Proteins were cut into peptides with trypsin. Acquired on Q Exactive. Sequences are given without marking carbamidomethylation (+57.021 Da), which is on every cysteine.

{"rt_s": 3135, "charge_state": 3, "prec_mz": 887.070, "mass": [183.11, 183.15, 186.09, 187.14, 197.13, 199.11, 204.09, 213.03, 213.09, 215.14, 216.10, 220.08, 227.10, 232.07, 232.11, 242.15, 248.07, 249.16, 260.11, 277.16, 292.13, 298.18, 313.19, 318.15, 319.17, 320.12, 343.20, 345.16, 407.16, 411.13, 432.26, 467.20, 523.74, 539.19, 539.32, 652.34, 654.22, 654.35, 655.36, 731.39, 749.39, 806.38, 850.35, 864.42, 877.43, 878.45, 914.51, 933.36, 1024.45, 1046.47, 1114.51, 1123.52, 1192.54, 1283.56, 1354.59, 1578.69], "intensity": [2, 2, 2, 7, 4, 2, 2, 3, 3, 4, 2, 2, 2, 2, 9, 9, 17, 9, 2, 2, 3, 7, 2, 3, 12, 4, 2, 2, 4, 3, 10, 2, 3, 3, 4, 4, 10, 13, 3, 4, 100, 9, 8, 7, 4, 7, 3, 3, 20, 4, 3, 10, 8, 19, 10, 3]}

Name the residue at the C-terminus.
Arginine [R].

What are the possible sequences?
1. SCYQDPVTLQLACVCDPGYIGSR	firm

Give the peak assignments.
ion	m/z
internal-TL-CO	187.14
internal-PV	197.13
internal-DP	213.09
internal-TL	215.14
a2	220.08
internal-AC	232.07
internal-CV-CO	232.11
internal-LQ	242.15
b2	248.07
internal-CV	260.11
internal-YQ	292.13
internal-PVT	298.18
internal-QLA	313.19
internal-PGY	318.15
y3	319.17
internal-TLQ	343.20
internal-LAC	345.16
internal-YQD	407.16
b3	411.13
y4	432.26
b4	539.19
internal-PVTLQ	539.32
y6	652.34
b5	654.22
y7-H2O	731.39
y7	749.39
b7	850.35
y8	864.42
y9	1024.45
b9-H2O	1046.47
y10	1123.52
b10	1192.54
y11	1283.56
y12	1354.59
y14-NH3	1578.69